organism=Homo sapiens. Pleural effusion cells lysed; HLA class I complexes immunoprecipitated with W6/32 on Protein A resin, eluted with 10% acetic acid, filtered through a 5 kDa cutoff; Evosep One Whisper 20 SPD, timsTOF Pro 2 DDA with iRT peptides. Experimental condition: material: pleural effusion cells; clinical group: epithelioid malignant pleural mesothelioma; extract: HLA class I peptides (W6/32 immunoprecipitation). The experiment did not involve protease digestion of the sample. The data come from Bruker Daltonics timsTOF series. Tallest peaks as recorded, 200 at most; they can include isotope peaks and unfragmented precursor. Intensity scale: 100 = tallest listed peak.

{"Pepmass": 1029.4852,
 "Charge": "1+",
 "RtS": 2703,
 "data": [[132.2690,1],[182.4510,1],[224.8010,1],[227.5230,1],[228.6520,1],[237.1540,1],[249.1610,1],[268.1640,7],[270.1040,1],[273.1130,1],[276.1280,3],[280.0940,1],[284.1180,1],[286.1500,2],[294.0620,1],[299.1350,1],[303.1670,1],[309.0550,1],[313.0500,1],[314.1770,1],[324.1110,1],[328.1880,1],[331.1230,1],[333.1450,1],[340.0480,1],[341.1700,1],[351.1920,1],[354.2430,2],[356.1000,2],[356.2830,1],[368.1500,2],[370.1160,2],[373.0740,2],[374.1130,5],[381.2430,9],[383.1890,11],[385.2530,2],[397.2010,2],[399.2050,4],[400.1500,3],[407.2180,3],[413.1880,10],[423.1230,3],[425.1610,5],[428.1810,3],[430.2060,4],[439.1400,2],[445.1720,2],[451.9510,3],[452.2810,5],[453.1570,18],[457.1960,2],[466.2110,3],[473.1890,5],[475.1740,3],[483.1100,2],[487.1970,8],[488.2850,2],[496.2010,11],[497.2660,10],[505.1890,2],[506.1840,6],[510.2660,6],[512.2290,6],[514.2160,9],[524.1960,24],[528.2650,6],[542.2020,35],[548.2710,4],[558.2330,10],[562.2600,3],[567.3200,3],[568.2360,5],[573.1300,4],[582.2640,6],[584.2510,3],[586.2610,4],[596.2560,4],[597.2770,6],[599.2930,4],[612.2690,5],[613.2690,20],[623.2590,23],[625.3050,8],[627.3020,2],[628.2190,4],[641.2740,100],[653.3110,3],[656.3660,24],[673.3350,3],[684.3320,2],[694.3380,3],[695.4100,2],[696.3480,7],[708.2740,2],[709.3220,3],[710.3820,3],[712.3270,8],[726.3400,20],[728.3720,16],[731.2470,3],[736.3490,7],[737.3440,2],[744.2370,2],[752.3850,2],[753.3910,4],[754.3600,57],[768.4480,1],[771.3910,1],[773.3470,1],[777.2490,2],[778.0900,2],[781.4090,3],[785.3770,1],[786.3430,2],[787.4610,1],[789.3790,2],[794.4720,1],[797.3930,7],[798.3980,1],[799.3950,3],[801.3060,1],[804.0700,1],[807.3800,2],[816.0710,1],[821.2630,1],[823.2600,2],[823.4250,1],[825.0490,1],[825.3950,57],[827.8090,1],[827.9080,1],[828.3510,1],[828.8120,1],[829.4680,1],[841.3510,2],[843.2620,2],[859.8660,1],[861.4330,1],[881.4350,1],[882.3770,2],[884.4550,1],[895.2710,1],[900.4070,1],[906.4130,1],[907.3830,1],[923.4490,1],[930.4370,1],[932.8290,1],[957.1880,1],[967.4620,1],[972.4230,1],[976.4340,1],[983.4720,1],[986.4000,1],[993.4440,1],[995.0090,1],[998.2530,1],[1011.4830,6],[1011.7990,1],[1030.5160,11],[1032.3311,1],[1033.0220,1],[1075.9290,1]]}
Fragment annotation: 276.1280 = y2, 488.2850 = y4, 656.3660 = y6, 771.3910 = y7, 900.4070 = y8, 374.1130 = b3, 542.2020 = b5, 641.2740 = b6, 754.3600 = b7, 825.3950 = b8, 753.3910 = y7-18, 453.1570 = b4-18, 524.1960 = b5-18, 623.2590 = b6-18, 736.3490 = b7-18, 807.3800 = b8-18, 514.2160 = a5, 613.2690 = a6, 797.3930 = a8, 1011.4830 = precursor-18, 268.1640 = int. PAV, 284.1180 = int. DPA, 381.2430 = int. PAVL, 383.1890 = int. DPAV, 452.2810 = int. PAVLA, 737.3440 = b7-18 iso1, 798.3980 = a8 iso1
Candidate: EEDPAVLAW - 99%
Mods: none
Molecular formula: C47H68N10O16
Calculated monoisotopic mass: 1028.4815 Da
Explained intensity: 55%
Bond coverage: 7 of 8
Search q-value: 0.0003
Protein: Protein angel homolog 1 (ANGEL1, Q9UNK9)
Taxon: Homo sapiens
Residues whose order the peaks leave open: P4-A5